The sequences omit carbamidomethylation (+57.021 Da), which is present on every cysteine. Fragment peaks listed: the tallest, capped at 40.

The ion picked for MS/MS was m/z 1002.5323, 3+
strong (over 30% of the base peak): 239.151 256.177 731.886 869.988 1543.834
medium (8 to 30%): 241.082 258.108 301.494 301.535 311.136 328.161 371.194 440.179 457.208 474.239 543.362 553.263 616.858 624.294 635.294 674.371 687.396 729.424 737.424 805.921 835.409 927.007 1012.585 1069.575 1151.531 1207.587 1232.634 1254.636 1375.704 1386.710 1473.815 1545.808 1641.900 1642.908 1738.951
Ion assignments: [(543.362, "y(5)"), (729.424, "y(7) +GE"), (1375.704, "y(26)²⁺"), (256.177, "b(2) +VR"), (616.858, "b(11)²⁺"), (674.371, "b(12)²⁺ +D"), (731.886, "b(13)²⁺ +D"), (239.151, "b(2)-NH3"), (258.108, "internal GAE"), (371.194, "internal GAEL")]
Proposed peptide: VRPPGVLLERDDDFPAGAELEGELAAIR 60%

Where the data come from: The sample was sourced from Streptomyces peucetius subsp. caesius. Protein digestion was performed with trypsin. Spectra were recorded on Q Exactive HF using HCD fragmentation.